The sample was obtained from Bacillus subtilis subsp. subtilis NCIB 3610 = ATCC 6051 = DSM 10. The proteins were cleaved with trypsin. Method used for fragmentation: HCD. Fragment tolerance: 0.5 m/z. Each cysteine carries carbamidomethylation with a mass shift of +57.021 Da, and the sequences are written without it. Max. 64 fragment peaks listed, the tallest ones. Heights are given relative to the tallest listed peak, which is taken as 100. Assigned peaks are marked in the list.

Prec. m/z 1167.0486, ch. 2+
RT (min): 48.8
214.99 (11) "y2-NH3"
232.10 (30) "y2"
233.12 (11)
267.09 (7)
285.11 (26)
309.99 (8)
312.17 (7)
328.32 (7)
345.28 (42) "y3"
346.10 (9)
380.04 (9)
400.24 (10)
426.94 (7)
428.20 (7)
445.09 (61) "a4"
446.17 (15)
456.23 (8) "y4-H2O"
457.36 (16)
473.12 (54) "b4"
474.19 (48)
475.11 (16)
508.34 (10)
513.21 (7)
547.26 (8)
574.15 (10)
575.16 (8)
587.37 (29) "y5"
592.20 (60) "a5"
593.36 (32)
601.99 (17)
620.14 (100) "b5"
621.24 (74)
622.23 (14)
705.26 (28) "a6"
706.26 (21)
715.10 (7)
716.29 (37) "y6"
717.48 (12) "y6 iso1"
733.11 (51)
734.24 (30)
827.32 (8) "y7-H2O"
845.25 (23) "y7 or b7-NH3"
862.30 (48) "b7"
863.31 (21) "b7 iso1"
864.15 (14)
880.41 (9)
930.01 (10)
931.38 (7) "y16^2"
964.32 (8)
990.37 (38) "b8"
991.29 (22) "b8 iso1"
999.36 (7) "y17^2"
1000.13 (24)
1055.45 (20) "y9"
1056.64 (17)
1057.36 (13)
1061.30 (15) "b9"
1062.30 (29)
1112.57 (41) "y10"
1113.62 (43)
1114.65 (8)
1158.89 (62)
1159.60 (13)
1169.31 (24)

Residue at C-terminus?
Arginine (R)

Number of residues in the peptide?
It has 20 residues.

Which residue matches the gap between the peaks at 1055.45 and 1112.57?
The difference is 57.12, which corresponds to glycine (G), residue mass 57.02.

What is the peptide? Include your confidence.
YGDHFIEQACGPLEEIELGR
Confidence: 99%

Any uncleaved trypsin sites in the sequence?
Zero.